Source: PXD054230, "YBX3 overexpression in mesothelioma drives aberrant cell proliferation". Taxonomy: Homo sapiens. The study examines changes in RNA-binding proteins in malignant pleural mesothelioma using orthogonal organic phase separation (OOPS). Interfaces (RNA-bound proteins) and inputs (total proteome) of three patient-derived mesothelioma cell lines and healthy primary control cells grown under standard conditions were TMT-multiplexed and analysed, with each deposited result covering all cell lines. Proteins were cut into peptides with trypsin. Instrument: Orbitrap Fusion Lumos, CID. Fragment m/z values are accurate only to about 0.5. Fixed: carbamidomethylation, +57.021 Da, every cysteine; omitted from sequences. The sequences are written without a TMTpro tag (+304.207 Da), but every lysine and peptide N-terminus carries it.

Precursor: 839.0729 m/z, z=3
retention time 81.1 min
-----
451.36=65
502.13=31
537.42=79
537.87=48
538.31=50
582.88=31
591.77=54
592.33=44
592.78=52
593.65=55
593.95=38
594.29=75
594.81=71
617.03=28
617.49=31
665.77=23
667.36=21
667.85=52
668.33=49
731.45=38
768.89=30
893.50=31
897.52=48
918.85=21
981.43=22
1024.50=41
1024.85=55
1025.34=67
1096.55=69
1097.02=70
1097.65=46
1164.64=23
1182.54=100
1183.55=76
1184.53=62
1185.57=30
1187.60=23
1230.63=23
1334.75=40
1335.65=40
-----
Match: GCSMYVALFPCNECAK, probability 60%
Precursor neutral mass: 2514.197 Da
Fragment annotation:
1182.54  y7+
1183.55  y7+ iso1
594.29  b8++
451.36  y1+
1164.64  y7-H2O+
665.77  y8++
667.36  b9++